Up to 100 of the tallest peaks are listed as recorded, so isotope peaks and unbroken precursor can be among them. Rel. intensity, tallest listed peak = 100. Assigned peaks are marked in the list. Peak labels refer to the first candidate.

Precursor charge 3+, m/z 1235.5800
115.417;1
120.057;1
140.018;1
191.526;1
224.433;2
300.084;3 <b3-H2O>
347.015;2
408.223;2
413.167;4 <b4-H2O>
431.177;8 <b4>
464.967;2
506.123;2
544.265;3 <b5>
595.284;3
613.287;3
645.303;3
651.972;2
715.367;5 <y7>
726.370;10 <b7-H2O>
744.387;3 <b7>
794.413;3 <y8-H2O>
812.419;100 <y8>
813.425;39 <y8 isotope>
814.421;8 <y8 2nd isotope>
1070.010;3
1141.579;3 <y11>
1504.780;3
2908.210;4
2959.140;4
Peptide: DDSIITVLTGN(+0.98)GDYYSSGNDLTNFTDIPPGGVEEK
Certainty: 40%
Alternatives: DDSIITVLTGNGDYYSSGN(+0.98)DLTNFTDIPPGGVEEK - 10%; DDSIITVLTGNGDYYSSGNDLTN(+0.98)FTDIPPGGVEEK - 5%
Neutral mass: 3703.718 Da

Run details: Organism of origin: Homo sapiens. Digestion protease: trypsin. Frag. method: HCD.